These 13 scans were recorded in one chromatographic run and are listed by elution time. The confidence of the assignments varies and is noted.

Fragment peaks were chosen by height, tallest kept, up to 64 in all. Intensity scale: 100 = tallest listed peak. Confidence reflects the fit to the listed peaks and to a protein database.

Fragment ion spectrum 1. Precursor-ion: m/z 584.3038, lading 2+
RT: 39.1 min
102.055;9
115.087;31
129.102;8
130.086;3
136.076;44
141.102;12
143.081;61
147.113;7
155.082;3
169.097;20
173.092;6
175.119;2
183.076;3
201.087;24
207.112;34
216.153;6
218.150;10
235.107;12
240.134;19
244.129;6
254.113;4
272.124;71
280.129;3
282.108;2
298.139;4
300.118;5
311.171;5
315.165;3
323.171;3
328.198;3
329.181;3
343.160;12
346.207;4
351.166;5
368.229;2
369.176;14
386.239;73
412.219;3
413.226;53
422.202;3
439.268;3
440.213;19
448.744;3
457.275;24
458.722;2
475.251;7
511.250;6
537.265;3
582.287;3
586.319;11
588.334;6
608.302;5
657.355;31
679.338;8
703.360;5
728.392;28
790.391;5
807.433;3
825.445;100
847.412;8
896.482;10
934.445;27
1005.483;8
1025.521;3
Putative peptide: AEAAPAAEAAPKA - very strong, 98%
PTMs: none
Matched intensity: 74%
Residues whose order the peaks leave open: A1-E2, A10-P11, K12-A13
Ions assigned: y9 = 825.445, y4 = 386.239, b3 = 272.124, int AA = 143.081, y9 2+ = 413.226, int AA-CO = 115.087, y7 = 657.355, y8 = 728.392, y5 = 457.275, b2 = 201.087, int AP = 169.097, int AAP = 240.134, b5 = 440.213, int EAAP = 369.176, int AP-CO = 141.102, b4 = 343.160, y6 = 586.319, y2 = 218.150, y10 = 896.482, imm E = 102.055, a2 = 173.092, b6 = 511.250, a3 = 244.129, int AAPA = 311.171, b3-H2O = 254.113, a5 = 412.219, b5-H2O = 422.202, b2-H2O = 183.076, y7 2+ = 329.181, y10 2+ = 448.744, y9-H2O = 807.433, a4 = 315.165, b7 = 582.287, y4-H2O = 368.229

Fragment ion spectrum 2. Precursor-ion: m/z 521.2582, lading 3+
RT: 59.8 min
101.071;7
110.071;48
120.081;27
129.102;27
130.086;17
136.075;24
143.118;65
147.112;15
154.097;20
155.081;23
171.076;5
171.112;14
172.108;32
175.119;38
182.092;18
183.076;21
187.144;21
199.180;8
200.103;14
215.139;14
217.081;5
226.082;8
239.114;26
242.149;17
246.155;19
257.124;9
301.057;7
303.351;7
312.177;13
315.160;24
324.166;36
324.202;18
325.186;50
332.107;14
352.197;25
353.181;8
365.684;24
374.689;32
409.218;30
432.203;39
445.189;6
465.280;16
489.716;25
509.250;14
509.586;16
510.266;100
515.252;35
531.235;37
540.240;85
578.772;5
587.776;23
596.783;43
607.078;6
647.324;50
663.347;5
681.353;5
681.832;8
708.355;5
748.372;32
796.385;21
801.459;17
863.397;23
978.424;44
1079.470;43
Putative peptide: no confident match

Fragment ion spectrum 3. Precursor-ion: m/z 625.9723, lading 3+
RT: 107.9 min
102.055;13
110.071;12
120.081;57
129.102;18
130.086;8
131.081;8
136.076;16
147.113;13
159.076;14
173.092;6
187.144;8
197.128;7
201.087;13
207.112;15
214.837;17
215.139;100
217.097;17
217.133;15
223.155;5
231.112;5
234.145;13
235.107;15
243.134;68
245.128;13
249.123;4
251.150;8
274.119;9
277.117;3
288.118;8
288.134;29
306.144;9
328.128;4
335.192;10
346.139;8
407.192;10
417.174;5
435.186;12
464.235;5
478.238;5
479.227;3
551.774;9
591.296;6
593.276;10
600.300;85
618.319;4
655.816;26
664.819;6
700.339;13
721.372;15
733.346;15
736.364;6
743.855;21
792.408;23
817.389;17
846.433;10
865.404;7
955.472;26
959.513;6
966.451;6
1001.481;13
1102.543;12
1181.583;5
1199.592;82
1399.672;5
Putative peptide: no reliable match

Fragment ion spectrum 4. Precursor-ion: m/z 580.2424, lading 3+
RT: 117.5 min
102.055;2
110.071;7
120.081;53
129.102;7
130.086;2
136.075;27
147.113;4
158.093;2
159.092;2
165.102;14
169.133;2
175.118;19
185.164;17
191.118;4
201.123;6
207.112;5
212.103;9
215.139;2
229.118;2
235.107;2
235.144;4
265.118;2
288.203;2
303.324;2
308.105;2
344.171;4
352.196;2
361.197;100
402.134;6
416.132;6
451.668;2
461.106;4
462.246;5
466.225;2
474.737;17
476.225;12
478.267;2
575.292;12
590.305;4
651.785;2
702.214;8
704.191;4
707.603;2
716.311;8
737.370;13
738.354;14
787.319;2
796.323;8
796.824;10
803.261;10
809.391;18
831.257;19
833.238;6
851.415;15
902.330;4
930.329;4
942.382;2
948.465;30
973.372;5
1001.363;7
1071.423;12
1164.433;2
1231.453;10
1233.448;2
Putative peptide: FC(+57.02)EENEVAYVDWR, carrying a sodium ion in place of a proton (+21.982 Da) at an undetermined site - strong, 90%
Ions assigned: y2 = 361.197, imm F = 120.081, imm Y = 136.075, y1 = 175.118, b6 = 831.257, y6 = 809.391, y5 = 738.354, y4 = 575.292, y3 = 476.225, a6 = 803.261, y12 2+ iso1 = 796.824, y12 2+ = 796.323, y11 2+ = 716.311, b5 = 702.214, b8 = 1001.363, int EV-CO = 201.123, int AY-CO = 207.112, a8 = 973.372, y2-NH3 = 344.171, b7 = 930.329, a7 = 902.330, imm E = 102.055, imm W = 159.092, b9 = 1164.433, b2 = 308.105, y1-NH3 = 158.093, y10 2+ = 651.785, int EV = 229.118, y12-H2O 2+ = 787.319, int AY = 235.107

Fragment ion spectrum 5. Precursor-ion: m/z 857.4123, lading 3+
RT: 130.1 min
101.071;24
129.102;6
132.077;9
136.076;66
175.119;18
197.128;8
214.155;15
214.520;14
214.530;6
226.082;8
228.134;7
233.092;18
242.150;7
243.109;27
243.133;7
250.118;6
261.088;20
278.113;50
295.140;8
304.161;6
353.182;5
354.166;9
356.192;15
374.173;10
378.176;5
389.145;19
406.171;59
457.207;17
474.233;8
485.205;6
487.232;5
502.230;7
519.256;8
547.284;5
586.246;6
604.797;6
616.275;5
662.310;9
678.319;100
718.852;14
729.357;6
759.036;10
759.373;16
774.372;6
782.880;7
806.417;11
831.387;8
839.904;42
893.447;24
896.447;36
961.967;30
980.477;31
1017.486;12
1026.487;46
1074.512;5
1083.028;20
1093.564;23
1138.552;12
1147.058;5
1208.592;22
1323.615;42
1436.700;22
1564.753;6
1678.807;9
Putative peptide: unknown

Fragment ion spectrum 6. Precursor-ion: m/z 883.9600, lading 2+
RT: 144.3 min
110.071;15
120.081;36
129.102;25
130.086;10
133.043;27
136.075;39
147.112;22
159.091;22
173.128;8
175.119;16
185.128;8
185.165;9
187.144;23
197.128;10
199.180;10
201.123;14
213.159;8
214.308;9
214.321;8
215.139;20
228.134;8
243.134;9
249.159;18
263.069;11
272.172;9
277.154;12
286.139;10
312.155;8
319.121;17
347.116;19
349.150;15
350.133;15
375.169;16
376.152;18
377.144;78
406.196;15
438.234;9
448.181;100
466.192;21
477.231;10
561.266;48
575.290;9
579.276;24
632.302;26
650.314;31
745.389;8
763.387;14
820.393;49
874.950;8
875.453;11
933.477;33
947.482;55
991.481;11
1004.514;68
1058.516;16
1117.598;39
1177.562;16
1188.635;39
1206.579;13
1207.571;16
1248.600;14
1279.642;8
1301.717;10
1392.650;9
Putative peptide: TGVDALAIAIGTSHGAYK, carrying a sodium ion in place of a proton (+21.982 Da) at an undetermined site - strong, 90%
Ions assigned: b5-H2O = 448.181, b4-H2O = 377.144, y10 = 1004.514, y8 = 820.393, b6-H2O = 561.266, imm Y = 136.075, y12 = 1188.635, y11 = 1117.598, y9 = 933.477, b7 = 650.314, b7-H2O = 632.302, y1-H2O = 129.102, b6 = 579.276, y1 = 147.112, b5 = 466.192, imm H = 110.071, precursor-H2O 2+ iso1 = 875.453, y1-NH3 = 130.086, y13 = 1301.717, y4 = 438.234, y5 = 575.290, int AL = 185.128, precursor-H2O 2+ = 874.950, b8-H2O = 745.389

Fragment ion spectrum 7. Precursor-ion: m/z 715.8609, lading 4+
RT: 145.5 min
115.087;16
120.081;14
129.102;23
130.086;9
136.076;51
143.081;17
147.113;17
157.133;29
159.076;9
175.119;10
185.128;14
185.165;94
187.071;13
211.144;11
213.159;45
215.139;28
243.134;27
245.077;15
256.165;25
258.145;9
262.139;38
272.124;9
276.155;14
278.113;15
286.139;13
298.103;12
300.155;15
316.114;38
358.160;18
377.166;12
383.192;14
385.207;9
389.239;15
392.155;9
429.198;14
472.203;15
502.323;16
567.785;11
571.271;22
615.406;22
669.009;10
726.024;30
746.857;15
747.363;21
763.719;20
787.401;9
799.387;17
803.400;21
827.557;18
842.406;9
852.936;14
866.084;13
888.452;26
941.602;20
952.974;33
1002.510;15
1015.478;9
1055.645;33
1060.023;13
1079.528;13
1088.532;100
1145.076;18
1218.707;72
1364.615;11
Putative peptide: AAIETAIADVEAVLKDDSATKEQIDDK picked at isotope +1 - strong, 90%
PTMs: none
Matched intensity: 28%
Residues whose order the peaks leave open: T5-A8, S18-I24
Ions assigned: y2 = 262.139, y17 2+ = 952.974, y16 2+ = 888.452, b3 = 256.165, y1-H2O = 129.102, y13 2+ iso1 = 747.363, y14 2+ = 803.400, y1 = 147.113, b2 = 143.081, a2 = 115.087, y18 2+ = 1002.510, int IAD = 300.155, y13 2+ = 746.857, int QIDD = 472.203, y15 2+ = 852.936, y19 2+ = 1060.023, int ADV = 286.139, y3 = 377.166, y12 = 1364.615, y10 2+ = 567.785, y1-NH3 = 130.086, b4 = 385.207

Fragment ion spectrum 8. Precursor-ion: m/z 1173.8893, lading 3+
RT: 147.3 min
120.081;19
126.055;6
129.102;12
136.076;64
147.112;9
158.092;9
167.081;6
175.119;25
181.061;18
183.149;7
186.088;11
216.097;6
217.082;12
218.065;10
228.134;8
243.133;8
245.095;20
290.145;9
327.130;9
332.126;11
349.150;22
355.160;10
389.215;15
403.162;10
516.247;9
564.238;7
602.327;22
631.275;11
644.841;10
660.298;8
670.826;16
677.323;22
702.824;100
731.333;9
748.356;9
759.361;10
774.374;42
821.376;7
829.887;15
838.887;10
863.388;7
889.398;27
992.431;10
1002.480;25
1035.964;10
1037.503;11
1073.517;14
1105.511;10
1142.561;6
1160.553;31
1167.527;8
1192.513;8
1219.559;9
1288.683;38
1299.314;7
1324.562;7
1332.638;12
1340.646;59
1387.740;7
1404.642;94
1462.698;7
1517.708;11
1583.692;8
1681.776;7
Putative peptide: NAYSQLADELNIKN(+0.98)TYYIPM(+15.99)SALDGDNVVDR - strong, 85%
PTMs: deamidation on N14 and oxidation on M20
Matched intensity: 75%
Residues whose order the peaks leave open: N1-A2, S4-Q5, K13-Y17, P19-M20, G25-D26, N27-V28
Ions assigned: y13 2+ = 702.824, y13 = 1404.642, imm Y = 136.076, y13-CH4SO = 1340.646, y7 = 774.374, y11 = 1160.553, y8 = 889.398, y1 = 175.119, y9 = 1002.480, b3 = 349.150, b6 = 677.323, y5 = 602.327, int PM(+15.99) = 245.095, y13-CH4SO 2+ = 670.826, y3 = 389.215, y10 = 1073.517, int N(+0.98)T = 217.082, b12 = 1332.638, b2 = 186.088, int PM(+15.99)SALD = 631.275, b3-NH3 = 332.126, y14 = 1517.708, int PM(+15.99)SA = 403.162, b9 = 992.431, b10 = 1105.511, y14 2+ = 759.361, y2 = 290.145, b7 = 748.356, int PM(+15.99)SAL = 516.247, b7-NH3 = 731.333, b11 = 1219.559, a2 = 158.092, int LN = 228.134, b6-NH3 = 660.298, int EL = 243.133, b5 = 564.238, b8 = 863.388, int SQ = 216.097

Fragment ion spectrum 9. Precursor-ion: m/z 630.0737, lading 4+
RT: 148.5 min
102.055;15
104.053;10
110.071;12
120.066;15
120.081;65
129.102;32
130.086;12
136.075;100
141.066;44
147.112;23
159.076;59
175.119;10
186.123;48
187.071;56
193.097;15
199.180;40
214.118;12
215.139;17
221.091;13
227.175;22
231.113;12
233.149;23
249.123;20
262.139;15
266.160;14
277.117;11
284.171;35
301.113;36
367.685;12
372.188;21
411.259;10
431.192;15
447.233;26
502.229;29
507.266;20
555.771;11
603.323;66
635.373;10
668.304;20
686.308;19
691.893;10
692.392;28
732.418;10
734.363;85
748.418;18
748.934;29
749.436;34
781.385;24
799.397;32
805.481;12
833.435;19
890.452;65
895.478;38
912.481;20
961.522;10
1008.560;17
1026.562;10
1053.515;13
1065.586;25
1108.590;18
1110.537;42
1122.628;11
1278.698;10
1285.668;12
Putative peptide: unassigned

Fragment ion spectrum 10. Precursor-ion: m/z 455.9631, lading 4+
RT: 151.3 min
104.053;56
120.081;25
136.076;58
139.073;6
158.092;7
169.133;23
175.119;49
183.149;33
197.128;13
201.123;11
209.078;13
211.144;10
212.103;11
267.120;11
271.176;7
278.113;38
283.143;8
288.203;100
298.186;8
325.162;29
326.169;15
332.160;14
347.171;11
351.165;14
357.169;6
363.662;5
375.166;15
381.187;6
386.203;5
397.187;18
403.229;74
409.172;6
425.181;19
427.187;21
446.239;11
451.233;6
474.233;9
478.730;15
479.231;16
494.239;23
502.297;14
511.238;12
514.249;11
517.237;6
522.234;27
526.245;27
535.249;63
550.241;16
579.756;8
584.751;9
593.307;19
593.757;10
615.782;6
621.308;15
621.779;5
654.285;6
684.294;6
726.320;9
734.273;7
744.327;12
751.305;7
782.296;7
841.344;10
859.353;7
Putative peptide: GGYFPVMPIDSMVDLR plus an aluminium ion in place of three protons (+23.958 Da), site not determined - strong, 90%
Ions assigned: y2 = 288.203, y3 = 403.229, y9 2+ = 535.249, imm Y = 136.076, imm M = 104.053, y1 = 175.119, b3 = 278.113, int PI-CO = 183.149, b5 = 522.234, y9-H2O 2+ = 526.245, imm F = 120.081, int PV-CO = 169.133, a5 = 494.239, a6 = 593.307, b4 = 425.181, a4 = 397.187, b6 = 621.308, y4 = 502.297, int PV = 197.128, int PI = 211.144, y7-H2O = 841.344, y7 = 859.353, y1-NH3 = 158.092, y2-NH3 = 271.176, y3-NH3 = 386.203

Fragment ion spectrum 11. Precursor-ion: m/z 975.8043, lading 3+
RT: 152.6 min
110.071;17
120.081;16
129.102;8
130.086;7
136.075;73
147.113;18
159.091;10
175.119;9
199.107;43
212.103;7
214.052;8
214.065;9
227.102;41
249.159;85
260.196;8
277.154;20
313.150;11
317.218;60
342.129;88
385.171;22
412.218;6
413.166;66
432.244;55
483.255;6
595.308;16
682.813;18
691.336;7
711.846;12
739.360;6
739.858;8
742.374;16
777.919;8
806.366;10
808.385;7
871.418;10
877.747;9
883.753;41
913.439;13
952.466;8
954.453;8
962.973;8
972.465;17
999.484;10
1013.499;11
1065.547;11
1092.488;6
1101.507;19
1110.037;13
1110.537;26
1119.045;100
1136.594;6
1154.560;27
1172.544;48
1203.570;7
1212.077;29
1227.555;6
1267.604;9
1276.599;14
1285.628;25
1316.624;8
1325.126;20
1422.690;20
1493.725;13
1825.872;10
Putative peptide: LYPEDAPNTVANLAHLAQEGFYDNLK with a sodium ion in place of a proton (+21.982 Da); the site is not settled - weak, 40%
Ions assigned: y20 2+ = 1119.045, int PED = 342.129, a2 = 249.159, imm Y = 136.075, int PEDA = 413.166, int PE-CO = 199.107, int PE = 227.102, y24 3+ = 883.753, y22 2+ = 1212.077, y21 2+ = 1154.560, y20-NH3 2+ = 1110.537, y24 2+ = 1325.126, b2 = 277.154, y1 = 147.113, imm H = 110.071, imm F = 120.081, b23 2+ = 1276.599, y16 2+ = 913.439, y20-H2O 2+ = 1110.037, int PNT = 313.150, y18 2+ = 1013.499, y16 = 1825.872, b12-H2O = 1267.604, y17-NH3 2+ = 954.453, y17 2+ = 962.973, y2 = 260.196, y1-H2O = 129.102, y24-NH3 2+ = 1316.624, y22-NH3 2+ = 1203.570, y1-NH3 = 130.086, int PN = 212.103, int PNTV = 412.218, int PNTVA = 483.255

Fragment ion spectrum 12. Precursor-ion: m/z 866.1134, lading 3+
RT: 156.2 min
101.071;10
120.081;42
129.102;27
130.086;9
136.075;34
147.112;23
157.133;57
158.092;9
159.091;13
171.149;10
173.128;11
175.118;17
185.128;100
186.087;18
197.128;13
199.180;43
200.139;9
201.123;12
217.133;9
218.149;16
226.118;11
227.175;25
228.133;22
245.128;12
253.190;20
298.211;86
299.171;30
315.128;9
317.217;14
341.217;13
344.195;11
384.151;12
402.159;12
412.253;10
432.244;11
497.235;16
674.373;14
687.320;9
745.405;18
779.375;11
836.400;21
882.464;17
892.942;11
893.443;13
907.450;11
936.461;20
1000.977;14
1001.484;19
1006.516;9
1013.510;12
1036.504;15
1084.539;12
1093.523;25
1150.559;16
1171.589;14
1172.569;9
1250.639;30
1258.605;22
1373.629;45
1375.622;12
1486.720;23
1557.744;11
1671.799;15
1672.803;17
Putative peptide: VVGELFGSGQMQLPFVLQSAETMK - weak, 60%
Ions assigned: imm F = 120.081, y11 = 1250.639, y1-H2O = 129.102, y1 = 147.112, y8 = 907.450, imm Q = 101.071, a2 = 171.149, y9 = 1006.516, y1-NH3 = 130.086

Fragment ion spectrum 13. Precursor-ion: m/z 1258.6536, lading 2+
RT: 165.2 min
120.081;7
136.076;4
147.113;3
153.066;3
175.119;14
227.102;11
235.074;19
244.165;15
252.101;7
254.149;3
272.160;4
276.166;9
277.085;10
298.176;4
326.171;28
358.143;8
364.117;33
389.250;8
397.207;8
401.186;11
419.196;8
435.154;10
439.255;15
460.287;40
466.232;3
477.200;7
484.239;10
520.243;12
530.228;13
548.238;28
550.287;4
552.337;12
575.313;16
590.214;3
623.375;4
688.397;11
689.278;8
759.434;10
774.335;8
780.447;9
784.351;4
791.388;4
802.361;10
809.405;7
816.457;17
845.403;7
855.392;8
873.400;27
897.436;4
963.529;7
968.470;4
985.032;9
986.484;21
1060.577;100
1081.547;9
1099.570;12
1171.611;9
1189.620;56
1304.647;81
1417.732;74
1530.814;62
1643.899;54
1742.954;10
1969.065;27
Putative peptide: ALAM(+31.99)EPEVLLLDEPFGALDALTR - strong, 90%
PTMs: dioxidation on M4
Matched intensity: 85%
Residues whose order the peaks leave open: A1-M4, P6-E7
Ions assigned: y10 = 1060.577, y12 = 1304.647, y13 = 1417.732, y14 = 1530.814, y11 = 1189.620, y15 = 1643.899, y4 = 460.287, int AM(+31.99)E = 364.117, int PEV = 326.171, b5 = 548.238, b8 = 873.400, y18 = 1969.065, b9 = 986.484, int AM(+31.99) = 235.074, y8 = 816.457, y5 = 575.313, int PEVL = 439.255, y1 = 175.119, b5-H2O = 530.228, b10 = 1099.570, int PEVLL = 552.337, a5 = 520.243, y6 = 688.397, int EP = 227.102, b4-H2O = 401.186, y7 = 759.434, y16 = 1742.954, y11-H2O = 1171.611, y2 = 276.166, y18 2+ = 985.032, b7 = 774.335, b4 = 419.196, y3 = 389.250, b8-H2O = 855.392, int LAM(+31.99)E = 477.200, a8 = 845.403, y9 = 963.529, imm F = 120.081, b9-H2O = 968.470

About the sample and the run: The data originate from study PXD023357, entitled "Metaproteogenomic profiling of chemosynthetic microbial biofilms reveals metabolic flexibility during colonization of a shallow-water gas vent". Experimental condition: organism: microbial mat metagenome (Epsilon- and Gammaproteobacteria); material: filamentous microbial biofilm; setting: shallow-water marine gas vent, about 3 m depth; extract: total protein, Laemmli buffer and urea, in-gel trypsin digest; method: label-free nanoLC-MS/MS, C18, Q Exactive HF, data-dependent acquisition. Digestion protease: trypsin.